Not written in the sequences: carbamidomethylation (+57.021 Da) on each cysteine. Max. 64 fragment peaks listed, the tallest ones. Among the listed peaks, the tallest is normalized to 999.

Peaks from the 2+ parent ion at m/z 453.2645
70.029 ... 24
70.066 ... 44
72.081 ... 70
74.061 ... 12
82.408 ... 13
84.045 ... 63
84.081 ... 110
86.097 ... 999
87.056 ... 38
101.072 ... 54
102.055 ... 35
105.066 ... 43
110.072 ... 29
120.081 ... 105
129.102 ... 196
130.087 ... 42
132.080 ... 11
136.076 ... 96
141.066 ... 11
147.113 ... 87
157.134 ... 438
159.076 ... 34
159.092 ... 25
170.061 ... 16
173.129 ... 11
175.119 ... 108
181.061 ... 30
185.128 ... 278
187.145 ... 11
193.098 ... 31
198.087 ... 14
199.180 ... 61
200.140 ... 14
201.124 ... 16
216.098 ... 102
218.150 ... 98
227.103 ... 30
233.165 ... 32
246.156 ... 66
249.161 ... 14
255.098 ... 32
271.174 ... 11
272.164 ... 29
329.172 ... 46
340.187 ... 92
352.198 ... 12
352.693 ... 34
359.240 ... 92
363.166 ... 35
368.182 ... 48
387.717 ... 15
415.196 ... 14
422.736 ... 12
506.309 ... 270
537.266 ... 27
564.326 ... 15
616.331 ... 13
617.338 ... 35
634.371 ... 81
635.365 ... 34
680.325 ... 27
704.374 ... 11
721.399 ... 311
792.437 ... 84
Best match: LASQFIAR - firm
Calculated monoisotopic mass: 904.5131 Da
Mass error: +1.5 ppm
Intensity explained: 66%
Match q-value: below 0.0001
Taxon: Nasonia vitripennis
Precursor neutral mass: 904.514 Da
Residues the ladder does not order: none
Fragment ions: [(84.045, "immonium Q-17"), (86.097, "immonium L/I"), (101.072, "immonium Q"), (120.081, "immonium F"), (141.066, "AS-18 internal"), (157.134, "a2"), (159.076, "AS internal"), (175.119, "y1"), (185.128, "b2"), (198.087, "SQ-18 internal"), (216.098, "SQ internal"), (246.156, "y2"), (352.198, "y6-18^2+"), (352.693, "y6-17^2+"), (359.240, "y3"), (363.166, "SQF internal"), (387.717, "y7-18^2+"), (506.309, "y4"), (617.338, "y5-17"), (634.371, "y5"), (704.374, "y6-17"), (721.399, "y6"), (792.437, "y7")]

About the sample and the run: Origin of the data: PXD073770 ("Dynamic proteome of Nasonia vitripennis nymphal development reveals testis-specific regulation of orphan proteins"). The sample was sourced from Nasonia vitripennis. The digest was prepared with trypsin. These spectra were measured on Q Exactive HF.